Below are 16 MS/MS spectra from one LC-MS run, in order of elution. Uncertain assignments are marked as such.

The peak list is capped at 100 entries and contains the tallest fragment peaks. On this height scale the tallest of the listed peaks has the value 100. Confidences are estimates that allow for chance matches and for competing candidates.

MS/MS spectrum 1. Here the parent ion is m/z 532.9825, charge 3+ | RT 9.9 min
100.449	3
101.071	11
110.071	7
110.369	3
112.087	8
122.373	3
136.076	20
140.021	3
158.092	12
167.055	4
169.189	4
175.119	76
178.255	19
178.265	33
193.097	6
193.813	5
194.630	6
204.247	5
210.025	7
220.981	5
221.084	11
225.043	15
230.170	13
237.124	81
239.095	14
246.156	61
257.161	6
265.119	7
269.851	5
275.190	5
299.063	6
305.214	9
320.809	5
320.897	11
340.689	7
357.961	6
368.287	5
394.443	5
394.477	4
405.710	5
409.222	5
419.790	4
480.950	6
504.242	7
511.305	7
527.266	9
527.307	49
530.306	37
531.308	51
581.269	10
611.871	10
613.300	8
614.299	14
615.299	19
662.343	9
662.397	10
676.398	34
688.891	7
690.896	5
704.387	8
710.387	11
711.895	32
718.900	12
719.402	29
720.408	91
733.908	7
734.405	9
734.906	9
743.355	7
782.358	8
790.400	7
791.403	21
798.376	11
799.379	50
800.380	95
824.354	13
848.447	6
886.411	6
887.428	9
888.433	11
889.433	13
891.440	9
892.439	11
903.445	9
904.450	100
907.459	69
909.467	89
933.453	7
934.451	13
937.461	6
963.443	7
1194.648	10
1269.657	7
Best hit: no confident match

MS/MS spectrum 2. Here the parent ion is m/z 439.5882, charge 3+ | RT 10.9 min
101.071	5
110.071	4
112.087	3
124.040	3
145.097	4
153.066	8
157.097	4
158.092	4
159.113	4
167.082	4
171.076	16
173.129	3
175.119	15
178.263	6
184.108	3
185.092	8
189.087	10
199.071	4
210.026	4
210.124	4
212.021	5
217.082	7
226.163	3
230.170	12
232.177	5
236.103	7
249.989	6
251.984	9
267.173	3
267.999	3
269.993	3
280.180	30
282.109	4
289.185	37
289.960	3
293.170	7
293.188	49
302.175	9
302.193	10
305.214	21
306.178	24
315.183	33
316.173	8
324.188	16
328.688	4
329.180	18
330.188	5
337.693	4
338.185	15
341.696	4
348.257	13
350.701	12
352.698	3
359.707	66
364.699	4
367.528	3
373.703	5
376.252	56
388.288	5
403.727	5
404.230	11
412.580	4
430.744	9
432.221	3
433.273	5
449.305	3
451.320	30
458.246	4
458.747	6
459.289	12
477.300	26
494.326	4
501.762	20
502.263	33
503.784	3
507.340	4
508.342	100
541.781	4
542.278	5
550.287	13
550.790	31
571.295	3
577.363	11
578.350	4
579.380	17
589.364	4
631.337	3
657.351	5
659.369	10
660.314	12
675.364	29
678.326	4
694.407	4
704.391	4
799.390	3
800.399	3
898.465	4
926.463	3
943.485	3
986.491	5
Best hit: unknown

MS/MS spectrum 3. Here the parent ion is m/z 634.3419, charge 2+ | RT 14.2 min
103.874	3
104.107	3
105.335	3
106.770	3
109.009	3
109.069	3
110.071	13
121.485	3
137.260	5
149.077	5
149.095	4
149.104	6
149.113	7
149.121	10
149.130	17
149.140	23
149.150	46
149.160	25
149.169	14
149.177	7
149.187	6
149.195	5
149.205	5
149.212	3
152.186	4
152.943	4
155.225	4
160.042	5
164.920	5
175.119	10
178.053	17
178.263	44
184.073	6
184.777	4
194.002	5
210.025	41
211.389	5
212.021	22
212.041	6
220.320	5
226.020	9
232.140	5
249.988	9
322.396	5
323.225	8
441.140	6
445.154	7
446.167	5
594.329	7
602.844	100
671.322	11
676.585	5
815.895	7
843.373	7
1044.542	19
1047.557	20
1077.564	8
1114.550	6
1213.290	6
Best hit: unknown

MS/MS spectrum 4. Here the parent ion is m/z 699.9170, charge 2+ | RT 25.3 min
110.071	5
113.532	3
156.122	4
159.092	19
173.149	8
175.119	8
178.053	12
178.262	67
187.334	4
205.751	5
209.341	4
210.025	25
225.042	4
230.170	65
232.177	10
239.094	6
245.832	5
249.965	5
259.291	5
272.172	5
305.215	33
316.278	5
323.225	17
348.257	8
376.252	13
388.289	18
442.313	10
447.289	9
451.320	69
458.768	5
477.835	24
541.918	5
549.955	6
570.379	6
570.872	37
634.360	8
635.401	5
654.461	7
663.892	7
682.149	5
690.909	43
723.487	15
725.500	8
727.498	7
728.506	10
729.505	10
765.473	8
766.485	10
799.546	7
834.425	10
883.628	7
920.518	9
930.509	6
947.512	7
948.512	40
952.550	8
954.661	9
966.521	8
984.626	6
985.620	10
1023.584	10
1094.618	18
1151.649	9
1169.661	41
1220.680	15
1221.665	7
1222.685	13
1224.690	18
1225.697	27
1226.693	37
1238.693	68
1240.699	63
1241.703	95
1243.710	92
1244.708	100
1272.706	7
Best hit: unidentified

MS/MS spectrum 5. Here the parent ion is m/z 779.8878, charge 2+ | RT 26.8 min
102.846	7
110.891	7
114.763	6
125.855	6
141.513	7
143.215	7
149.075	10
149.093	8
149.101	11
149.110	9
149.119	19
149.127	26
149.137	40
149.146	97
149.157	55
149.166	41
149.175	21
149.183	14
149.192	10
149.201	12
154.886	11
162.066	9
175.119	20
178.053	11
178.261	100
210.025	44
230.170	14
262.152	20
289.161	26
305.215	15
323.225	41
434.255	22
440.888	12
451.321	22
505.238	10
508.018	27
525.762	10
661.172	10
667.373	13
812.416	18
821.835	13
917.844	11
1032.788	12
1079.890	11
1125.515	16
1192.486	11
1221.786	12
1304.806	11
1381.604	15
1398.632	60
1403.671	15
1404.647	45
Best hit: [+304.2071]-EYSQLENESR, favoured
What each peak is:
175.119 y(1)
262.152 y(2)
305.215 whole tag
434.255 b(1)
505.238 y(4)
812.416 b(4)
1125.515 y(9)

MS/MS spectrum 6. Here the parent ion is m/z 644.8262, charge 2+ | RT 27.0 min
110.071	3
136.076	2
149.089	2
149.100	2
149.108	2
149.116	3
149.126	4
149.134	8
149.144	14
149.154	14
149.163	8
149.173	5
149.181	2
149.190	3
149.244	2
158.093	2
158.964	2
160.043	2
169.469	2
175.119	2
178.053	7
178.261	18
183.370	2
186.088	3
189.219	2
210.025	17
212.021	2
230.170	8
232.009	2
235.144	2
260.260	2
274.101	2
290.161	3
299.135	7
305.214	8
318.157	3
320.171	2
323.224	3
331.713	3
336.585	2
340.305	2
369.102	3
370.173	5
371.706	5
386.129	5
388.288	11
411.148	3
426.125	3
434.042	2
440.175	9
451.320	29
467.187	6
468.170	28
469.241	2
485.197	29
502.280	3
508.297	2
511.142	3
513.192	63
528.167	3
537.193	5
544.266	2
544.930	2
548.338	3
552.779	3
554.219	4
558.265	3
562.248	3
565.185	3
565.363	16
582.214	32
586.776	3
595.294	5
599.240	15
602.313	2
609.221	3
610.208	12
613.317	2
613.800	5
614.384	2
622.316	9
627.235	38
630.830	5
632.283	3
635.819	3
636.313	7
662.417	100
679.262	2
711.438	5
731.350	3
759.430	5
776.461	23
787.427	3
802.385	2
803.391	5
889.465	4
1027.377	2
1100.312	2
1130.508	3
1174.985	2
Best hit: no peptide assigned

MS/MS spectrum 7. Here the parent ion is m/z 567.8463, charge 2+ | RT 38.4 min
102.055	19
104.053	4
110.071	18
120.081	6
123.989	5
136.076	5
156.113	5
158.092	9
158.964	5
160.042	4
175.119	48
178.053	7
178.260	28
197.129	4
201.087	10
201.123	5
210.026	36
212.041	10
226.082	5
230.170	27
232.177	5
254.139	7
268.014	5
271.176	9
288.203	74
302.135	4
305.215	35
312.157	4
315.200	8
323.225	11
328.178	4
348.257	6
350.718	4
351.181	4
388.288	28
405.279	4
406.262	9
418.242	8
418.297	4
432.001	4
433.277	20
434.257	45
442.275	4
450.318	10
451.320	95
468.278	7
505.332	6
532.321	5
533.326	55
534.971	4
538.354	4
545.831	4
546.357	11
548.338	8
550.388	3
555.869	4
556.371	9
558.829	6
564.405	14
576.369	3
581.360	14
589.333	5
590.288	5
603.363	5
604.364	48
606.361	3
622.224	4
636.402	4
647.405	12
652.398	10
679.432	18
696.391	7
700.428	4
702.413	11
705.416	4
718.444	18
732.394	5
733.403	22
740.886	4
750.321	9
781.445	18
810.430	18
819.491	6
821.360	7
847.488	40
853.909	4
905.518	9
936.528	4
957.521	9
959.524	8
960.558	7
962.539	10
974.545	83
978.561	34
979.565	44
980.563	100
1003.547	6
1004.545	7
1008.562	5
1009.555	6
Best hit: [+304.2071]-QLTAELR, favoured
What each peak is:
102.055 imm(E)
158.092 y(1)-17
175.119 y(1)
271.176 y(2)-17
288.203 y(2)
305.215 whole tag
405.279 a(1)
433.277 b(1)
546.357 b(2)
558.829 prec-18^2
589.333 y(5)
647.405 b(3)
700.428 b(4)-18
702.413 y(6)
718.444 b(4)
819.491 a(5)
847.488 b(5)
960.558 b(6)

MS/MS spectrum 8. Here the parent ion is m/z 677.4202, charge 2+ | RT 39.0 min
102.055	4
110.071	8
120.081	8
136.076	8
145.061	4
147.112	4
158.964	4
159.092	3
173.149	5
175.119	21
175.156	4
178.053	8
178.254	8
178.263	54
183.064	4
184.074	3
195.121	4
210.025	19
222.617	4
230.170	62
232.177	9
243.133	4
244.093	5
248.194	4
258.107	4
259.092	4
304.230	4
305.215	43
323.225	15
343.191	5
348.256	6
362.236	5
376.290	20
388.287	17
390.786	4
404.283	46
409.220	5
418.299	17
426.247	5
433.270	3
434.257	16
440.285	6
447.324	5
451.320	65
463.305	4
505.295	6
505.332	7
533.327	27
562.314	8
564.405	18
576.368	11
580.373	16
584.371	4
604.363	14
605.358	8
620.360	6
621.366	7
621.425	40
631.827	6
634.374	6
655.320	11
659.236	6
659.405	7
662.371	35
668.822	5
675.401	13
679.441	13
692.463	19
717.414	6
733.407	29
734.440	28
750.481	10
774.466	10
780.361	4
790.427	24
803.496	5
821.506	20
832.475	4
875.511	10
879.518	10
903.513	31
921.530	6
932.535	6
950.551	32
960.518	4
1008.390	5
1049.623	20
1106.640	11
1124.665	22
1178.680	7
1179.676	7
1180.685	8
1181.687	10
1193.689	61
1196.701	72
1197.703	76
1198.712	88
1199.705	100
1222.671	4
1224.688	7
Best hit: [+304.2071]-VEEAGLK[+304.2071], probable
What each peak is:
102.055 imm(E)
258.107 internal EAG
305.215 whole tag
376.290 a(1)
404.283 b(1)
451.320 y(1)
505.332 a(2)
533.327 b(2)
564.405 y(2)
621.425 y(3)
634.374 a(3)
662.371 b(3)
692.463 y(4)
733.407 b(4)
790.427 b(5)
803.496 y(5)-18
821.506 y(5)
875.511 a(6)
903.513 b(6)
932.535 y(6)-18
950.551 y(6)

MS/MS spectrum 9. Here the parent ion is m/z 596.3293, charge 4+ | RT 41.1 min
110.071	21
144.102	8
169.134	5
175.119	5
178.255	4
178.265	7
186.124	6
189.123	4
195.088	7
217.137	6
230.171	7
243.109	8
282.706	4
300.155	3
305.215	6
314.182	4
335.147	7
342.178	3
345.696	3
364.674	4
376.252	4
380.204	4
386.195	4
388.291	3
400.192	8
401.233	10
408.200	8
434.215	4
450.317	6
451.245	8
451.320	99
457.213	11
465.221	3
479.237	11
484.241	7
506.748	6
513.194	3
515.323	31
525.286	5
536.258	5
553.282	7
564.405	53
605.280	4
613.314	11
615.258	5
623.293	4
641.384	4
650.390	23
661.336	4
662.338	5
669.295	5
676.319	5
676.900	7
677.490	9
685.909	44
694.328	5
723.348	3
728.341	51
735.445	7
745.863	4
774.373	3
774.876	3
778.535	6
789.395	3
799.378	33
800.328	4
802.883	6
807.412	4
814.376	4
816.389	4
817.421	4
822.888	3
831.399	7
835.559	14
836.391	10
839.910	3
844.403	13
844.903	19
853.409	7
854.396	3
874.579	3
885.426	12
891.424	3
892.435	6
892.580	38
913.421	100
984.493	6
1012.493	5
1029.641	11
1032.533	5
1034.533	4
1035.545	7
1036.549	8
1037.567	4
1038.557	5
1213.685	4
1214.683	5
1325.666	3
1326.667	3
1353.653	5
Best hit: none found

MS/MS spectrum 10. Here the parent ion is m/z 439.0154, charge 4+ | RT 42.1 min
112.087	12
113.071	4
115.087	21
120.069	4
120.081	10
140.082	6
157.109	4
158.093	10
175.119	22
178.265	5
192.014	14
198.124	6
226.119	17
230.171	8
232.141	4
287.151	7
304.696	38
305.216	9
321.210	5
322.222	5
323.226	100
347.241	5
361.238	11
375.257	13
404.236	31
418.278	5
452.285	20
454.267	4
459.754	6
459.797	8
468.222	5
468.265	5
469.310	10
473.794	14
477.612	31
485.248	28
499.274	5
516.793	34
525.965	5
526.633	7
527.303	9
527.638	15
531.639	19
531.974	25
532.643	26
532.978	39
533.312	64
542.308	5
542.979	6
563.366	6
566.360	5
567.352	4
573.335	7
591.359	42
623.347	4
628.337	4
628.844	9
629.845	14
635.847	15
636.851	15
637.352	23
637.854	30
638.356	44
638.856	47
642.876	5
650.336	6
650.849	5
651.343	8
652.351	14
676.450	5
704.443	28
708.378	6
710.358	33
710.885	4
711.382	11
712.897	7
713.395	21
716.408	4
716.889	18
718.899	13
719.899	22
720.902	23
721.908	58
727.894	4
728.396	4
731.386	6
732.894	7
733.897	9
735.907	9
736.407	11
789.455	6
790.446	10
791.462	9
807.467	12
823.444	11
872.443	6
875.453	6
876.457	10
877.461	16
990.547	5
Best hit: unidentified

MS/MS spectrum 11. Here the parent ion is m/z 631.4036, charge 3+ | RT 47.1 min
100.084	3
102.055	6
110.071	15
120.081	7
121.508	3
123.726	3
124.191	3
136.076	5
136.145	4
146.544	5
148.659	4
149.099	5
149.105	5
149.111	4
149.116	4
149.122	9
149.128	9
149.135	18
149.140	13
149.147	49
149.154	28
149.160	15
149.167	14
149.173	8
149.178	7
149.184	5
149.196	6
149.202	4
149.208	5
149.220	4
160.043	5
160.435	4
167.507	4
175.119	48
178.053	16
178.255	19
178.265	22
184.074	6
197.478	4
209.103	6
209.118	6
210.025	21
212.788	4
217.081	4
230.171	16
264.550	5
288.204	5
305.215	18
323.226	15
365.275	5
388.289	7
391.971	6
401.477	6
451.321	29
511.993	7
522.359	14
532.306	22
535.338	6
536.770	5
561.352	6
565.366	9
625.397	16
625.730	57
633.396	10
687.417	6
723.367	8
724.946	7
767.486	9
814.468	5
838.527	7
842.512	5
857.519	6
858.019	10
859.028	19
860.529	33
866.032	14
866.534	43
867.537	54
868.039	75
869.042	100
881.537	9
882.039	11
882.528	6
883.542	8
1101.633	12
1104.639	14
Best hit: no peptide assigned

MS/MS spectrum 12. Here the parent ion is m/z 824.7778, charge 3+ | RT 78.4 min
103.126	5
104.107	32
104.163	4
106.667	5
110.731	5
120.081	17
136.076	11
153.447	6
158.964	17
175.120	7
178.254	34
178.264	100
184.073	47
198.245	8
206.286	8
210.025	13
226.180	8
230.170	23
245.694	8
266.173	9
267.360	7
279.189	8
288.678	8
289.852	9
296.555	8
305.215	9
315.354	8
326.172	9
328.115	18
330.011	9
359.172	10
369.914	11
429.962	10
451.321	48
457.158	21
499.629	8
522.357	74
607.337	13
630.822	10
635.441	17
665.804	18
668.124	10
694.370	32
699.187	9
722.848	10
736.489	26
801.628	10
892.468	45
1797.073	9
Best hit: [+304.2071]-TSNSPTPDDELFQTLAK[+304.2071], probable
What each peak is:
120.081 imm(F)
305.215 whole tag
328.115 internal PDD
451.321 y(1)
457.158 internal PDDE
522.357 y(2)
607.337 b(3)
635.441 y(3)
694.370 b(4)
736.489 y(4)
892.468 b(6)

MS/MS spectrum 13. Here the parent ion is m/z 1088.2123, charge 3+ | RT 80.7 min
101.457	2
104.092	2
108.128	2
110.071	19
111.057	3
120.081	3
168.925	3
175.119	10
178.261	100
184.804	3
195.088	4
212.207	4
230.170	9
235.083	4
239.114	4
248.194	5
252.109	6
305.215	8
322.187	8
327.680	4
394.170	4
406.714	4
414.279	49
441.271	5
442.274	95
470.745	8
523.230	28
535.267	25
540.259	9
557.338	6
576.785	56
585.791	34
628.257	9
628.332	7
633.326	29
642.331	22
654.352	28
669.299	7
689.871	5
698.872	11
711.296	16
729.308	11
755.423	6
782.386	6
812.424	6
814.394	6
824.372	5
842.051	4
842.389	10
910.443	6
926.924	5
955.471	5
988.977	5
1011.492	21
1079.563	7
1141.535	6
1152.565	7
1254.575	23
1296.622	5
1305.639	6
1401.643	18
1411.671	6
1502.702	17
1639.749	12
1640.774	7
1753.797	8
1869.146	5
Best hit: no reliable match

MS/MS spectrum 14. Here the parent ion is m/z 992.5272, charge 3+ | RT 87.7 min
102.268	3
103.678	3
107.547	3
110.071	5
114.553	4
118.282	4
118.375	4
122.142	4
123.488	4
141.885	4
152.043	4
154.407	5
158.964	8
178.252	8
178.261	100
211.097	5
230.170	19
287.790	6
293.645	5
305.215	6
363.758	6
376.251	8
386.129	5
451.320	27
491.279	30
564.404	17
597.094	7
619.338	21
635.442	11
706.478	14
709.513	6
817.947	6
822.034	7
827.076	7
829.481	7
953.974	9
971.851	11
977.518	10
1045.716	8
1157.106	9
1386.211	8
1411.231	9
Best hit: not identified

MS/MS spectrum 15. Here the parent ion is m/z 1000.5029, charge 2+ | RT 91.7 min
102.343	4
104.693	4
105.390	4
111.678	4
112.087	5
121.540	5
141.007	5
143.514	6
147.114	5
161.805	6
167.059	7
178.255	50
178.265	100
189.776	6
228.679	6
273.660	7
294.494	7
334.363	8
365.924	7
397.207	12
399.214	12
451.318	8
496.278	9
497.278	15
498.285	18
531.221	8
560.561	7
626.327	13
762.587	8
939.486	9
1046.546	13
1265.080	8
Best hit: not identified

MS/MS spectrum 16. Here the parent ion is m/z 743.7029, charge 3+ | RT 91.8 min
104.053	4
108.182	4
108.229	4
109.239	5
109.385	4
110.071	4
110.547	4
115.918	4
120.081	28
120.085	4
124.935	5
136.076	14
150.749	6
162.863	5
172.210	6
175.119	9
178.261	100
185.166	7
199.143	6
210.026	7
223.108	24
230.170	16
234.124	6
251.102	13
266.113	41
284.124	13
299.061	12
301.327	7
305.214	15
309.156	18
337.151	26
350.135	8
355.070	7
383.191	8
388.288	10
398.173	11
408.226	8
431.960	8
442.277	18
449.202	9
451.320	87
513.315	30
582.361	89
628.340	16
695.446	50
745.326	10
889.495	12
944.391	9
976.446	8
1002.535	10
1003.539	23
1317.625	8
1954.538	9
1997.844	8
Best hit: no confident match

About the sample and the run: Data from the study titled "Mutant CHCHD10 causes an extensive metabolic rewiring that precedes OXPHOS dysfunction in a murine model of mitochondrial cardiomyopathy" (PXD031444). Organism(s): Mus musculus. Sample details: material: heart. The digest was prepared with trypsin. Fragmentation was carried out by HCD, with Orbitrap Fusion Lumos as the instrument.